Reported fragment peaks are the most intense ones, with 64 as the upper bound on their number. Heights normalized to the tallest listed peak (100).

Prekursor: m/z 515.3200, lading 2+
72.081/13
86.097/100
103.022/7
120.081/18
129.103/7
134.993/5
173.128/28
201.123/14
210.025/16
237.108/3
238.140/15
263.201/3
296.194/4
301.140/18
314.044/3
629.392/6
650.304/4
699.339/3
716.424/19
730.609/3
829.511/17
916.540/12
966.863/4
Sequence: LSLSDLLLR, confident
Chemical formula: C46H84N12O14
Calculated monoisotopic mass: 1028.6230 Da
Intensity explained: 62%
Backbone bonds with an ion: 4 of 8
Fragment ions: Imm-L/I at 86.097, a(2) at 173.128, b(2) at 201.123, b(3)-H2O at 296.194, y(5) at 629.392, y(6) at 716.424, y(7) at 829.511, y(8) at 916.540

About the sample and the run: Sample species: Caenorhabditis elegans. The sample: material: whole worms; extract: tryptic digest of worm lysate. Protease: trypsin. Instrument: Q Exactive.